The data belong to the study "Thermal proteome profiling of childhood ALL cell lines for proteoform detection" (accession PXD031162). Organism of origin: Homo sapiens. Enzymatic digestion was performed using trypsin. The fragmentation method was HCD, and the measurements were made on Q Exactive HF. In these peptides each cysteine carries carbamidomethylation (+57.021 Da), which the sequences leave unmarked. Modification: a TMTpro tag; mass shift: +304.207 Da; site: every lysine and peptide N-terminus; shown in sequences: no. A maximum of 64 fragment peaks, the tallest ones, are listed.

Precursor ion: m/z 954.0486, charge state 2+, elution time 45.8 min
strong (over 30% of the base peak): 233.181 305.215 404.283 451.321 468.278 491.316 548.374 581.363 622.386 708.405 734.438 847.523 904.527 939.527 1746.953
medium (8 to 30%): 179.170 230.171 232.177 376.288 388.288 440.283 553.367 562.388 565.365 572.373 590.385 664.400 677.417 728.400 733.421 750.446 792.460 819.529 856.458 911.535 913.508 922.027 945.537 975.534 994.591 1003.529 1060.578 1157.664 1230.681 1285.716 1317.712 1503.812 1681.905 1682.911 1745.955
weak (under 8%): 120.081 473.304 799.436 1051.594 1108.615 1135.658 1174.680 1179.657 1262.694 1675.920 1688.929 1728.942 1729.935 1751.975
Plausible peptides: {"VSVSGIFYQGNK": 0.99}
Formula: C75[13C]14H141N17[15N]4O24 | Mass error: +0.9 ppm | Share of listed intensity explained: 44% | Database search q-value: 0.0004 | From protein: Protein-glucosylgalactosylhydroxylysine glucosidase (PGGHG, Q32M88) | Protein's organism: Homo sapiens | Measured neutral mass: 1906.083 Da | Residues the ladder does not order: none
Fragment ions: 451.321 -> y1, 565.365 -> y2, 622.386 -> y3, 750.446 -> y4, 913.508 -> y5, 1060.578 -> y6, 1230.681 -> y8, 1317.712 -> y9, 1503.812 -> y11, 404.283 -> b1, 491.316 -> b2, 590.385 -> b3, 677.417 -> b4, 734.438 -> b5, 847.523 -> b6, 994.591 -> b7, 1157.664 -> b8, 1285.716 -> b9, 733.421 -> y4-NH3, 473.304 -> b2-H2O, 572.373 -> b3-H2O, 376.288 -> a1, 562.388 -> a3, 819.529 -> a6, 945.537 -> parent-NH3++, 120.081 -> imm F, 305.215 -> cleaved tag